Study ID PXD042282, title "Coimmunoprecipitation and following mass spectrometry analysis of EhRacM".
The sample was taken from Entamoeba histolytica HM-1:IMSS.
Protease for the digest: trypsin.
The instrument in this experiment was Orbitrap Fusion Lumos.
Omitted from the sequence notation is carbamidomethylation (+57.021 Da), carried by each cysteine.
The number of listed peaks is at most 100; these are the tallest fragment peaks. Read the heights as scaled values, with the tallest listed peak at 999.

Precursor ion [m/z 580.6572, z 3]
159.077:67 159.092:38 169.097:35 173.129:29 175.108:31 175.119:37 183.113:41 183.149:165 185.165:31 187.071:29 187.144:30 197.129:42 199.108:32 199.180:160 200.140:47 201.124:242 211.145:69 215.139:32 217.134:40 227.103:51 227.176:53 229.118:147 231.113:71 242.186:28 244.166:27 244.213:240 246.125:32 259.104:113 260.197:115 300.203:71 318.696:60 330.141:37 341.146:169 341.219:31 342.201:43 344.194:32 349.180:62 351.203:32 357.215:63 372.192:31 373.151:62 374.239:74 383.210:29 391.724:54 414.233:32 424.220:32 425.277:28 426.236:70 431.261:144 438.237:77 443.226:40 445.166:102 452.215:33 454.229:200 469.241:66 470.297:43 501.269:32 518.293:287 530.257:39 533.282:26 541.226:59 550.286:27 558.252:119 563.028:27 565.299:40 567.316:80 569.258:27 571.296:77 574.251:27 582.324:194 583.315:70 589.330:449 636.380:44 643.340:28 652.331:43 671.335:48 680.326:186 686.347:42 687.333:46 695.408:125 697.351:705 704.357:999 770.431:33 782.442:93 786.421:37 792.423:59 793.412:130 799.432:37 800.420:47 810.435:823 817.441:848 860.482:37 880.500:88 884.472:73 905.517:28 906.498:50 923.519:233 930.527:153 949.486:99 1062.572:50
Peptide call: DLKPENILIDASGNIK
Certainty: 0.99
Next best: none in contention
Chemical formula: C76H130N20O26
Theoretical neutral mass: 1738.9465 Da
Error: +1.9 ppm
Cleavages seen: 11 of 15
Protein: non-specific serine/threonine protein kinase (EHI_004790, A0A8U0WQ28)
Position in protein: 145-160
Taxon: Entamoeba histolytica
Precursor neutral mass: 1738.950 Da
Peaks accounted for:
y7 704.357
y8 817.441
b7 810.435
b6 697.351
y6 589.330
y5 518.293
a2 201.124
b8 923.519
internal PENI 454.229
b6-NH3 680.326
internal PEN 341.146
internal IL-CO 199.180
y9 930.527
b2 229.118
y4 431.261
b7-NH3 793.412
y2 260.197
internal SGN 259.104
a7 782.442
b10-H2O²⁺ 567.316
y3 374.239
internal AS 159.077
internal KPEN 469.241
b3 357.215
b6²⁺ 349.180
b7-H2O 792.423
internal IL 227.176
internal PE 227.103
b8-NH3 906.498
y8-NH3 800.420
y7-NH3 687.333
internal LID 342.201
y7-H2O 686.347
b5-H2O 565.299
y8-H2O 799.432
internal ASGN 330.141
y4-NH3 414.233
internal PE-CO 199.108
y5-NH3 501.269
internal NIL 341.219
internal DA 187.071
y2-H2O 242.186
b8-H2O 905.517